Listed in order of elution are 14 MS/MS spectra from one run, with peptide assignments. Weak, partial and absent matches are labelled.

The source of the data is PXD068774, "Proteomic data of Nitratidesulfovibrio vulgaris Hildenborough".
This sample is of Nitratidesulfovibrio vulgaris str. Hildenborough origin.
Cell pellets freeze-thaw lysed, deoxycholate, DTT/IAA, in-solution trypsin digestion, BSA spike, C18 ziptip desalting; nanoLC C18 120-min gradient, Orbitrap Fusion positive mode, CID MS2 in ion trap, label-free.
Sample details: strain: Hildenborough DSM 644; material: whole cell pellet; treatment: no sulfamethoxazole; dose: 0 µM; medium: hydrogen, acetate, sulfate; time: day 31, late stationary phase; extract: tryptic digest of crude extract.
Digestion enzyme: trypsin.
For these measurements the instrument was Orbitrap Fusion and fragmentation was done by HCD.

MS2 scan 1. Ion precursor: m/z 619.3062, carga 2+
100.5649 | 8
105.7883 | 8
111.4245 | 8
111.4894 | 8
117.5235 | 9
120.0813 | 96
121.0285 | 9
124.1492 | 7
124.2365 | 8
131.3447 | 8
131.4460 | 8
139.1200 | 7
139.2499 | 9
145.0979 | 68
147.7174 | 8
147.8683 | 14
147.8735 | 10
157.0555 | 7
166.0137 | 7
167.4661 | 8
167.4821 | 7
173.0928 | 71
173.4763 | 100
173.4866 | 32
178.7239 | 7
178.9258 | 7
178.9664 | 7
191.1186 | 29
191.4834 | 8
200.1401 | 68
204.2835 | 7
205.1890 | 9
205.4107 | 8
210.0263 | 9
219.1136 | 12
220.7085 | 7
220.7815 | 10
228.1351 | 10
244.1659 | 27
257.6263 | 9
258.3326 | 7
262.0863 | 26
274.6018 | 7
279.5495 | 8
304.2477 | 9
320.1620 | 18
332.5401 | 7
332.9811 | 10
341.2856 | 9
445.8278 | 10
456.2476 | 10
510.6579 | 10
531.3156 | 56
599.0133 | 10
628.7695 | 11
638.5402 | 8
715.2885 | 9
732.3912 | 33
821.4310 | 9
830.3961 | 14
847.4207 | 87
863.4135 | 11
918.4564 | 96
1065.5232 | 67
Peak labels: 531.3156 y5; 732.3912 y7; 847.4207 y8; 918.4564 y9; 1065.5232 y10; 173.0928 b2; 320.1620 b3; 830.3961 y8-17; 145.0979 a2; 191.1186 int. AF-28; 219.1136 int. AF; 120.0813 Imm-F
Sequence: TAFADNSPSSLK
How sure: high, 85%
Runners-up: anything else, very low, 15%

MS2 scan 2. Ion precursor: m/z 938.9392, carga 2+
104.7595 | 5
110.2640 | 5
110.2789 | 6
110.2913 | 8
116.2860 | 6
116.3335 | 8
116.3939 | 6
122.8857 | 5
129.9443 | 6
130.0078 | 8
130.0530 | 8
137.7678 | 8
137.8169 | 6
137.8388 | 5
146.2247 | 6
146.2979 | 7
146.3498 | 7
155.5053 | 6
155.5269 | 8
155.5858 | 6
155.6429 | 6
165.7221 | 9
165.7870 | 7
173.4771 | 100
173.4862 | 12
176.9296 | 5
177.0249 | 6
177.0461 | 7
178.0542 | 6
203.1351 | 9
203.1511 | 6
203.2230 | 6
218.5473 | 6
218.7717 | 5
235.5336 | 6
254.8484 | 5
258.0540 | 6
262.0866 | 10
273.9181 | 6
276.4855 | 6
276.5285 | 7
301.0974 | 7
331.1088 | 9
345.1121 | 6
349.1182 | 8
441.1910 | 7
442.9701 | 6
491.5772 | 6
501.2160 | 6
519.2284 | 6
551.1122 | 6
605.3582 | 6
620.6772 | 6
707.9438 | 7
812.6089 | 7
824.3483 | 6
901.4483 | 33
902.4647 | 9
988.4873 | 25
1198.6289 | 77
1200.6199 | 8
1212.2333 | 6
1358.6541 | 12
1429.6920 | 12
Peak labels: 901.4483 y8; 988.4873 y9; 1198.6289 y11; 1358.6541 y12; 1429.6920 y13; 262.0866 b2; 349.1182 b3; 519.2284 b5; 331.1088 b3-18; 501.2160 b5-18
Sequence: TC(cam)SVAC(cam)PISPASNPYPR
How sure: high, 90%

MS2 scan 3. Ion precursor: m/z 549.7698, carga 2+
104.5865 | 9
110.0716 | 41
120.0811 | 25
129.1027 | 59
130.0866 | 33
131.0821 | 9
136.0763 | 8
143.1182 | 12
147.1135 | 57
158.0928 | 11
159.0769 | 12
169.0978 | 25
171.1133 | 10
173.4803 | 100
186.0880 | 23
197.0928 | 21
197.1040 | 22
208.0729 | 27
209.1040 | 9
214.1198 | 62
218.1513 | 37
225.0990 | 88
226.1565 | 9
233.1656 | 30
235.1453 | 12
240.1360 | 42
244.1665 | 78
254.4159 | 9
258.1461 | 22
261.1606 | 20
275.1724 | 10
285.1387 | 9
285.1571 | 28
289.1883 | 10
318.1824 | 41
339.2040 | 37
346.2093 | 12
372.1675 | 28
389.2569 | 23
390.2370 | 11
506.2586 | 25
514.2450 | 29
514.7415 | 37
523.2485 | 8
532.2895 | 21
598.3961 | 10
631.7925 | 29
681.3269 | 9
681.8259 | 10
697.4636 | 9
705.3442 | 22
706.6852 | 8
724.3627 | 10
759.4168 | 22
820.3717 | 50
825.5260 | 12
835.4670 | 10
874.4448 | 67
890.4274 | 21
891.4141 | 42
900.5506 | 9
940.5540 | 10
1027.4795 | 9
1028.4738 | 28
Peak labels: 147.1135 y1; 275.1724 y2; 346.2093 y3; 532.2895 y4; 759.4168 y7; 874.4448 y8; 506.2586 y9^2+; 225.0990 b2; 129.1027 y1-18; 130.0866 y1-17; 258.1461 y2-17; 197.1040 a2; 110.0716 Imm-H
Sequence: SHN(deam)GAVWAQK
How sure: very high, 99%

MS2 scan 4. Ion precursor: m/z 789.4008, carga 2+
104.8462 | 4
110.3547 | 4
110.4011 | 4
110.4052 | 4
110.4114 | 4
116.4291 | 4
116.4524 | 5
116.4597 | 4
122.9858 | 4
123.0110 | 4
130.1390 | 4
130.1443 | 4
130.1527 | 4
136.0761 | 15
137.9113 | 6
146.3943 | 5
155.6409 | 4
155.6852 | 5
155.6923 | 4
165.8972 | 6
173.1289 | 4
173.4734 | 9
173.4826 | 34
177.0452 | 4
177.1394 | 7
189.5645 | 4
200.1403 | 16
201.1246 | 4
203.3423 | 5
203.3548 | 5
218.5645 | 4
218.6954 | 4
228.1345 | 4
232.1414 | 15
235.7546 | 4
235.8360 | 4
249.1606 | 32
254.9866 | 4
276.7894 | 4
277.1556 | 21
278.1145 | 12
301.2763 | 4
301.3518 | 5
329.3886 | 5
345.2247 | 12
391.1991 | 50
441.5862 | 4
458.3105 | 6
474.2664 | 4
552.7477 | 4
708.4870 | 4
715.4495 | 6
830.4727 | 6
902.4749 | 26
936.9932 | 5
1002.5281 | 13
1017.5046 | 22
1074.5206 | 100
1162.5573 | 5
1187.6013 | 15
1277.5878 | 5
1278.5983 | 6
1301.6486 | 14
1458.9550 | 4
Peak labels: 232.1414 y2; 345.2247 y3; 474.2664 y4; 902.4749 y8; 1017.5046 y9; 1074.5206 y10; 1187.6013 y11; 1301.6486 y12; 277.1556 b2; 391.1991 b3; 249.1606 a2; 173.1289 int. TV-28; 200.1403 int. NI-28; 201.1246 int. TV; 228.1345 int. NI; 278.1145 int. YN; 136.0761 Imm-Y
Sequence: IYNIGN(deam)NNTVELGR
How sure: very high, 98%

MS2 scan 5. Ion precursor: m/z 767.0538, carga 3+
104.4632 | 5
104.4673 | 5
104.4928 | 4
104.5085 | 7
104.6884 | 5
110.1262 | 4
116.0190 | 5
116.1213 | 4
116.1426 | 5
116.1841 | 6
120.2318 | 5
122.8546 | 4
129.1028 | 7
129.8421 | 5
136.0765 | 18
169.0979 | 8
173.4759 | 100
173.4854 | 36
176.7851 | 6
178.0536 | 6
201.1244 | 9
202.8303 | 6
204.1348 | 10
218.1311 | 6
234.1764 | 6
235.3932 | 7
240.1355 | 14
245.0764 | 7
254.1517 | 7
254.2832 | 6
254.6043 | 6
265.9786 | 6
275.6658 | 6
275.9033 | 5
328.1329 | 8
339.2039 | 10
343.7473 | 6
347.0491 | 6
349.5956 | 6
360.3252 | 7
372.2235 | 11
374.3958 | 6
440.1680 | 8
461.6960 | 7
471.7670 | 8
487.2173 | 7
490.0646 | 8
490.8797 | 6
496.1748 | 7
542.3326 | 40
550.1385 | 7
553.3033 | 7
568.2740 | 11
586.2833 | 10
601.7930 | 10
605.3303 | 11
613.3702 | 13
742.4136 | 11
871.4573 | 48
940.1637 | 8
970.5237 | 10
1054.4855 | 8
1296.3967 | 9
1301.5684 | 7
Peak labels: 204.1348 y2; 542.3326 y5; 613.3702 y6; 742.4136 y7; 871.4573 y8; 970.5237 y9; 605.3303 y12^2+; 129.1028 y1-18; 487.2173 b6-18; 586.2833 b7-18; 240.1355 int. APA; 339.2039 int. PLQ
Sequence: SGATSTVVADEAPAAVEEAPLQGK isolated at M+1
How sure: high, 90%

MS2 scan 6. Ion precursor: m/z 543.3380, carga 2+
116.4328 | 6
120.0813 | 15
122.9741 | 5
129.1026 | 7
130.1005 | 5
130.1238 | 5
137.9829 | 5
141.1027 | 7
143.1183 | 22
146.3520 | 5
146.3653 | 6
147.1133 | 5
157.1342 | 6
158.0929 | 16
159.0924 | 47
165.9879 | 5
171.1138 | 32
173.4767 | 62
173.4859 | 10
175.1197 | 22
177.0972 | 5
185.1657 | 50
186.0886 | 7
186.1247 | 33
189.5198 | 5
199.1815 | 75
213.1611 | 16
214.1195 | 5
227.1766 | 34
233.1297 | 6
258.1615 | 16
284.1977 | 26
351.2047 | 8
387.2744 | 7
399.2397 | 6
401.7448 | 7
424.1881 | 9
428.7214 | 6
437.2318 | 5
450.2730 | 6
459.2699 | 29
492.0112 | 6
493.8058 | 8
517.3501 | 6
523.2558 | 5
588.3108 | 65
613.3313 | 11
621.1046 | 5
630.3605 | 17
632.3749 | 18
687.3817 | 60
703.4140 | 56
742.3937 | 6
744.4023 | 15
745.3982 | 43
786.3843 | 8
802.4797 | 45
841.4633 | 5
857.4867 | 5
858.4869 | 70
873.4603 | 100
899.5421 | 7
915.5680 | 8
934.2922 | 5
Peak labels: 147.1133 y1; 517.3501 y4; 632.3749 y5; 703.4140 y6; 802.4797 y7; 401.7448 y7^2+; 915.5680 y8; 493.8058 y9^2+; 171.1138 b2; 284.1977 b3; 129.1026 y1-18; 143.1183 a2
Sequence: VALVADTLRK
How sure: very high, 99%

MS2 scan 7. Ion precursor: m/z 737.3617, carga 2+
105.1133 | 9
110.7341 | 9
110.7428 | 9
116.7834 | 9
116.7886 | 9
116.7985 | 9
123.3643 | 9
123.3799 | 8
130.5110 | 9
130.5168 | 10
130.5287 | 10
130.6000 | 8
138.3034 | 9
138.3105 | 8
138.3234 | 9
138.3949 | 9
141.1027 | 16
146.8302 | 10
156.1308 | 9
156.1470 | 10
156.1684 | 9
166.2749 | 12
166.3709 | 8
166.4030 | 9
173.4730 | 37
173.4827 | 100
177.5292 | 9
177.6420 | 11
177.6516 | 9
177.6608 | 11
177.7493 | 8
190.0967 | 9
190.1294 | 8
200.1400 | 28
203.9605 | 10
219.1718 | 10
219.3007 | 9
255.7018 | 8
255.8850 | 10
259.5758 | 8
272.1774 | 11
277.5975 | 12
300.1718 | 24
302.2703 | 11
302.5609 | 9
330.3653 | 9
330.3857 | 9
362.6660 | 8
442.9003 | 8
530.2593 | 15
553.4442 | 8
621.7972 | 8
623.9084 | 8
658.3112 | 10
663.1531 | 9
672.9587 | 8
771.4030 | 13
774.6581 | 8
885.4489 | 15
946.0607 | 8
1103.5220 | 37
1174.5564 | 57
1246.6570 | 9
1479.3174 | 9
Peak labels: 530.2593 y4; 771.4030 y6; 885.4489 y7; 1103.5220 y9; 1174.5564 y10; 300.1718 b2; 272.1774 a2
Sequence: LWASMNIQPEER
How sure: very high, 99%

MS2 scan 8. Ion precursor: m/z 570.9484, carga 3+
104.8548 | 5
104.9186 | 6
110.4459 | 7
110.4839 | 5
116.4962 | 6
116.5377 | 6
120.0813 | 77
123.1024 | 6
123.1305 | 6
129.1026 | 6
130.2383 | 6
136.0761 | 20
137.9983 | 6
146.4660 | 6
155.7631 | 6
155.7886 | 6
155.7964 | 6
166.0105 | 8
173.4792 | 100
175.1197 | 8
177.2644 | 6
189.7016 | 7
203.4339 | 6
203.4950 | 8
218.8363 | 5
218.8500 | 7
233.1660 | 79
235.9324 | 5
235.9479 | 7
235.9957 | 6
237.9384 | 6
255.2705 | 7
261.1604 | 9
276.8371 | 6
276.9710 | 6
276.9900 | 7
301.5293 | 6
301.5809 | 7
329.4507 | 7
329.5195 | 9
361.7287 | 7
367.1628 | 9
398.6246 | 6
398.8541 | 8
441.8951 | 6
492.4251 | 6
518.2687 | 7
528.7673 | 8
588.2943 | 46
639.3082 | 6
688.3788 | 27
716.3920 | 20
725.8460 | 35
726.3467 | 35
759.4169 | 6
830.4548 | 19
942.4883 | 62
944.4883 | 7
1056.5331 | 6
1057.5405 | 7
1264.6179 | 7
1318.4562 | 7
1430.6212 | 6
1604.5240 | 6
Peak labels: 175.1197 y1; 588.2943 y5; 716.3920 y6; 942.4883 y8; 1056.5331 y9; 528.7673 y9^2+; 725.8460 y13^2+; 261.1604 b2; 233.1660 a2; 120.0813 Imm-F; 136.0761 Imm-Y; 726.3467 y13^2+ iso1; 1057.5405 y9 iso1
Sequence: FISSGYNPEKPMANR
How sure: high, 85%
Runners-up: anything else, very low, 15%

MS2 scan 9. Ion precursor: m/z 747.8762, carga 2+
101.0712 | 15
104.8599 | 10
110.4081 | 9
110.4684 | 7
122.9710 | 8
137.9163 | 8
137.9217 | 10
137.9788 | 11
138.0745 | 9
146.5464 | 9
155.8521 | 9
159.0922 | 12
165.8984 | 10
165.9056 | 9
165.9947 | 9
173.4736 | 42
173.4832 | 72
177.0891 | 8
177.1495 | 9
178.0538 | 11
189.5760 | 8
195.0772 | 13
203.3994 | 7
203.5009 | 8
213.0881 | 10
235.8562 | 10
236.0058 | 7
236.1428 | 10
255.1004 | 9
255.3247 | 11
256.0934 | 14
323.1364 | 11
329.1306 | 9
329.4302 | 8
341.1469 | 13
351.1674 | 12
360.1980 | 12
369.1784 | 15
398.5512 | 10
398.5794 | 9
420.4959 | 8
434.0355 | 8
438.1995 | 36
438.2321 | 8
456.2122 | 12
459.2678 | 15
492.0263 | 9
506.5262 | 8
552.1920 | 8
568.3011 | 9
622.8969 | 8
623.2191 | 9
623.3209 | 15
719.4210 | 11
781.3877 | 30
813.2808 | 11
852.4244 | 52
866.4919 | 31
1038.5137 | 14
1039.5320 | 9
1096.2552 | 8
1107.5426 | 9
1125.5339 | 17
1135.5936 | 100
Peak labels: 360.1980 y3; 459.2678 y4; 719.4210 y6; 866.4919 y7; 1135.5936 y10; 568.3011 y10^2+; 456.2122 b4; 623.3209 y11-18^2+; 213.0881 b2-18; 341.1469 b3-18; 438.1995 b4-18; 101.0712 Imm-Q
Sequence: ETQPGDFFIVQGR isolated at M+1
How sure: very high, 99%

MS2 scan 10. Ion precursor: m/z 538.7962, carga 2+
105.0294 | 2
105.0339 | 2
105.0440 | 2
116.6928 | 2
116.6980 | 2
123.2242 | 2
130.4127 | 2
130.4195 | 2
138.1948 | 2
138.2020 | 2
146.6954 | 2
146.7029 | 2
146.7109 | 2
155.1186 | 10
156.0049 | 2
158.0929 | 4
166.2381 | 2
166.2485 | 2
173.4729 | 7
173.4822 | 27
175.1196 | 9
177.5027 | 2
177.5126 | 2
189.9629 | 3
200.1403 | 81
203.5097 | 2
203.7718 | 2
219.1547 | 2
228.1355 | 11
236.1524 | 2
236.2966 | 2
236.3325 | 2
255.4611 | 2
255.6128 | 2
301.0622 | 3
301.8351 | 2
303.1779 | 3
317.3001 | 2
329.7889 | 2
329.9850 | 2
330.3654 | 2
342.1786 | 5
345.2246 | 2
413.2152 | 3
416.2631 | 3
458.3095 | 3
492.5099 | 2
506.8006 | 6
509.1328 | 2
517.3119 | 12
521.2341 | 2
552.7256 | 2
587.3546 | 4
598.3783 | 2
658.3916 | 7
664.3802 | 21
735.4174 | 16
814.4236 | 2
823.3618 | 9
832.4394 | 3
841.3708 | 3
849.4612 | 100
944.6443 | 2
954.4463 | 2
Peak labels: 175.1196 y1; 303.1779 y3; 416.2631 y4; 517.3119 y5; 664.3802 y6; 735.4174 y7; 849.4612 y8; 228.1355 b2; 342.1786 b3; 413.2152 b4; 158.0929 y1-17; 832.4394 y8-17; 200.1403 a2
Sequence: (cam)-GINAFTLGAR
How sure: moderate, 70%
Runners-up: anything else, very low, 30%

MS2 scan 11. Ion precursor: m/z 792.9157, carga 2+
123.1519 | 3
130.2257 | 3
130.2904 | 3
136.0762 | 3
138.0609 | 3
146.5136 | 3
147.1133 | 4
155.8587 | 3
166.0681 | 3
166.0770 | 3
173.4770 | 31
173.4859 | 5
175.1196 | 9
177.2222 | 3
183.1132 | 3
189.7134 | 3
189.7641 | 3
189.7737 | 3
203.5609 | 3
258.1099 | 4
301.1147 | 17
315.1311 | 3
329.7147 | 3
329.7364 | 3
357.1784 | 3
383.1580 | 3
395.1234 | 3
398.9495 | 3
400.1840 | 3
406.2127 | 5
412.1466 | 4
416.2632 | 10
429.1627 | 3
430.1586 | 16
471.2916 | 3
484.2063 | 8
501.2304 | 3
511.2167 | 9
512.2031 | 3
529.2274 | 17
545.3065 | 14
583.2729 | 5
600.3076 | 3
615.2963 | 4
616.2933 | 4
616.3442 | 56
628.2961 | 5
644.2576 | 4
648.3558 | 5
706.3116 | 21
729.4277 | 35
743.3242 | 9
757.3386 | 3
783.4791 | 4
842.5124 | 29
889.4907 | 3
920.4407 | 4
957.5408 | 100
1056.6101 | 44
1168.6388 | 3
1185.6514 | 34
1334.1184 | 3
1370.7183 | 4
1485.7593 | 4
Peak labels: 175.1196 y1; 416.2632 y3; 545.3065 y4; 616.3442 y5; 729.4277 y6; 842.5124 y7; 957.5408 y8; 1056.6101 y9; 1185.6514 y10; 1485.7593 y13; 400.1840 b4; 529.2274 b5; 628.2961 b6; 743.3242 b7; 648.3558 y11-18^2+; 383.1580 b4-17; 511.2167 b5-18; 512.2031 b5-17; 501.2304 a5; 258.1099 int. QE; 301.1147 int. N(deam)GQ; 315.1311 int. GQE; 357.1784 int. QEV; 430.1586 int. N(deam)GQE
Sequence: VN(deam)GQEVDLIAEQIR
How sure: very high, 99%

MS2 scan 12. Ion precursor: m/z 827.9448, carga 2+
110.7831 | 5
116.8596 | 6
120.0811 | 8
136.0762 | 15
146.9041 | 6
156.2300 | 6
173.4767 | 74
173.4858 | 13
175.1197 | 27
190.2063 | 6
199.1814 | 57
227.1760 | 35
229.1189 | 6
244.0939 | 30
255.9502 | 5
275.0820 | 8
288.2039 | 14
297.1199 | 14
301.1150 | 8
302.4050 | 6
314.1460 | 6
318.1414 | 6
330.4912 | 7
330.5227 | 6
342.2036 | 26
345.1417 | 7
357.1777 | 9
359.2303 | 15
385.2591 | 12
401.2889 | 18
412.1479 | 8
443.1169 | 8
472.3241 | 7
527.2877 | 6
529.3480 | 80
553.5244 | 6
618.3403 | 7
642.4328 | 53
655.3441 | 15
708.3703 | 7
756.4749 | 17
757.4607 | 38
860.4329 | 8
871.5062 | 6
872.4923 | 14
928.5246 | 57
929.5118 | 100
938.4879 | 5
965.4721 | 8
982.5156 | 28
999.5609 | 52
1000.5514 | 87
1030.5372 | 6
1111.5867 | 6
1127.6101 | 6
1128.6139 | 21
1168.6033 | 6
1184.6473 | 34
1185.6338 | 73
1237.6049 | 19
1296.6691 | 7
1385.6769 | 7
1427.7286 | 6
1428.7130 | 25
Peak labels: 175.1197 y1; 288.2039 y2; 401.2889 y3; 472.3241 y4; 529.3480 y5; 642.4328 y6; 757.4607 y7; 872.4923 y8; 929.5118 y9; 1000.5514 y10; 1128.6139 y11; 1185.6338 y12; 1428.7130 y14; 227.1760 b2; 342.2036 b3; 527.2877 b5; 655.3441 b6; 1111.5867 y11-17; 1168.6033 y12-17; 1296.6691 y13-17; 708.3703 b7-18; 199.1814 a2; 229.1189 int. LD; 244.0939 int. DQ; 301.1150 int. DQG; 314.1460 int. QGQ; 357.1777 int. LDQ
Sequence: LLDQGQAGDN(deam)IGALLR
How sure: very high, 98%

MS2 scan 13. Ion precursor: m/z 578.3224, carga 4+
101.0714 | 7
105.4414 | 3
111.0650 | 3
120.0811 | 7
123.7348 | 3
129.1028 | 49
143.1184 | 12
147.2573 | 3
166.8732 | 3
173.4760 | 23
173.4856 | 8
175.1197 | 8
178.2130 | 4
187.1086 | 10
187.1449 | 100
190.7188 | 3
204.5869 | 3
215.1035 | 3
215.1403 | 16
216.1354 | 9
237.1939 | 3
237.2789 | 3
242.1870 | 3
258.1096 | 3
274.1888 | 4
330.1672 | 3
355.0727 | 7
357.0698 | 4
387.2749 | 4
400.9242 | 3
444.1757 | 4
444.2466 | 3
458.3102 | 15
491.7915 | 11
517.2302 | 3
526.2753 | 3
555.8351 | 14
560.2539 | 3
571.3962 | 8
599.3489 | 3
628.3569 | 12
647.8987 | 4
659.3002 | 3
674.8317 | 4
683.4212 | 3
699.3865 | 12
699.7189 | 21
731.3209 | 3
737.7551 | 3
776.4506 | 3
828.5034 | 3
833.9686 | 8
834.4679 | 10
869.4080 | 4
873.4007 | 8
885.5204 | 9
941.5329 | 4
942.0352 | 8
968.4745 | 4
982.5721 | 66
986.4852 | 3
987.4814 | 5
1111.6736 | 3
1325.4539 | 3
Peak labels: 175.1197 y1; 274.1888 y2; 387.2749 y3; 458.3102 y4; 571.3962 y5; 828.5034 y7; 885.5204 y8; 982.5721 y9; 491.7915 y9^2+; 555.8351 y10^2+; 647.8987 y12^2+; 683.4212 y13^2+; 776.4506 y15^2+; 833.9686 y16^2+; 941.5329 y18^2+; 699.3865 y20^3+; 215.1403 b2; 330.1672 b3; 187.1449 a2; 187.1086 int. VS; 215.1035 int. DV; 216.1354 int. SK; 242.1870 int. IK; 258.1096 int. QE; 101.0714 Imm-Q; 699.7189 y20^3+ iso1; 834.4679 y16^2+ iso1; 942.0352 y18^2+ iso1
Sequence: TLDVSKDDAAAIKPGQEIALVR
How sure: very high, 99%

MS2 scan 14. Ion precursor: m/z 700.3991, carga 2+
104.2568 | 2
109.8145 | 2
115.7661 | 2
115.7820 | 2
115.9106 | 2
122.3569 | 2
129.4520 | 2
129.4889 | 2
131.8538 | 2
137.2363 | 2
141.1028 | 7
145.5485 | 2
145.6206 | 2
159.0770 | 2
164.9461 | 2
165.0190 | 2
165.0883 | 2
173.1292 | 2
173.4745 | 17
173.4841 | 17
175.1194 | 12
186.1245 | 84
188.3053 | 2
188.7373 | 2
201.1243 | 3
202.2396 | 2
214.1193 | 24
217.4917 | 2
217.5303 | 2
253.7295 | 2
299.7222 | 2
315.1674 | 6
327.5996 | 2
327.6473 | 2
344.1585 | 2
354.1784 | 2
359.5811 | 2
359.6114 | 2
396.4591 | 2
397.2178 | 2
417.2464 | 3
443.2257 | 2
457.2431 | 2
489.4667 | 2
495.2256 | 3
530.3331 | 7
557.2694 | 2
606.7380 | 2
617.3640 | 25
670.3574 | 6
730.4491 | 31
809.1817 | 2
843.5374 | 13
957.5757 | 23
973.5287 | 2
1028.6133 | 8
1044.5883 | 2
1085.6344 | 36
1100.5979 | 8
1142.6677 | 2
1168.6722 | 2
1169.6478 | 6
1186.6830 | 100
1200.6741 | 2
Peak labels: 175.1194 y1; 417.2464 y3; 530.3331 y4; 617.3640 y5; 730.4491 y6; 843.5374 y7; 957.5757 y8; 1028.6133 y9; 1085.6344 y10; 1186.6830 y11; 214.1193 b2; 315.1674 b3; 443.2257 b5; 557.2694 b6; 670.3574 b7; 1168.6722 y11-18; 1169.6478 y11-17; 354.1784 b4-18; 186.1245 a2; 159.0770 int. TG; 173.1292 int. VT-28; 201.1243 int. VT; 344.1585 int. TGAN
Sequence: (cam)-GVTGANLLSLLER
How sure: moderate, 70%
Runners-up: anything else, very low, 30%